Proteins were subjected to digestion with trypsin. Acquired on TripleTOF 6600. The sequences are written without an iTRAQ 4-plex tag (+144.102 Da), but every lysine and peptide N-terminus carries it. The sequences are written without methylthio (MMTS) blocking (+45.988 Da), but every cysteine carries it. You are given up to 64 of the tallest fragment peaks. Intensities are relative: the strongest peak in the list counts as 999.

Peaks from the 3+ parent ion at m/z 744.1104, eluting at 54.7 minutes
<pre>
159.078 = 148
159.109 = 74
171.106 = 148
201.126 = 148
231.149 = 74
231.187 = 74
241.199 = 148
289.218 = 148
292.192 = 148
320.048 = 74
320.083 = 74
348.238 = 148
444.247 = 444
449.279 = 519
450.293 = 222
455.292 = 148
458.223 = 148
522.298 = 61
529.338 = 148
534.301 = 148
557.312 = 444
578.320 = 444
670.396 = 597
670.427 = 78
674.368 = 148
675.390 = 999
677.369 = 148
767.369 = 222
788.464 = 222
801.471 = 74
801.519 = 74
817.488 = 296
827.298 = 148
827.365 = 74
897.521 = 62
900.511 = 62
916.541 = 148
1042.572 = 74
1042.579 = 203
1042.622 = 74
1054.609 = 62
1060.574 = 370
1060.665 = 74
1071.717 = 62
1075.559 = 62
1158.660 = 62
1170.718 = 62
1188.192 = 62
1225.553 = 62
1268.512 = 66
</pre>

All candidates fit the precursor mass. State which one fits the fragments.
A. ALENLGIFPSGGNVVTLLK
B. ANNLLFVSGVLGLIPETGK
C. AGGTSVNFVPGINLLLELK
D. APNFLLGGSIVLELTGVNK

B, sequence ANNLLFVSGVLGLIPETGK.

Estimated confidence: 99%
Identified fragments: 348.238 = y2+ | 449.279 = y3+ | 578.320 = y4+ | 675.390 = y5+ | 788.464 = y6+ | 1170.718 = y10+ | 557.312 = b4+ | 670.396 = b5+ | 916.541 = b7+ | 1060.574 = b9+ | 1054.609 = y9-NH3+ | 1042.579 = b9-H2O+